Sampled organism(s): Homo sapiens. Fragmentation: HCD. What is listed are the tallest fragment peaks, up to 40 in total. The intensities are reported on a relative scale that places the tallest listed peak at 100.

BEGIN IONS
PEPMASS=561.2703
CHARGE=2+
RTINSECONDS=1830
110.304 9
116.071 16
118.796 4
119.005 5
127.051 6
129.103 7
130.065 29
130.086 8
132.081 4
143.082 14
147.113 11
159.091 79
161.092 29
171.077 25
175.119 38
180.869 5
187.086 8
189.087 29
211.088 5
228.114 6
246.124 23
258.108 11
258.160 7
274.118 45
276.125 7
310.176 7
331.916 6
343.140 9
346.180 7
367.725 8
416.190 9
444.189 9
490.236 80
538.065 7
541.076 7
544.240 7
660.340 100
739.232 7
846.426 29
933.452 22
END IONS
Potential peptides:
1) TSSWVAGSGNR: 99%
Mods: none; Theoretical neutral mass: 1120.5261 Da; Error: -0.1 ppm; Precursor neutral mass: 1120.526 Da
Explained peaks: 660.340 is y7, 490.236 is y5, 159.091 is Imm-W, 274.118 is internal SW, 175.119 is y1, 161.092 is a2, 846.426 is y8, 189.087 is b2, 171.077 is b2-H2O, 246.124 is internal SW-CO, 933.452 is y9, 258.108 is b3-H2O, 444.189 is b4-H2O, 416.190 is y4-NH3, 346.180 is y3, 544.240 is y6-NH3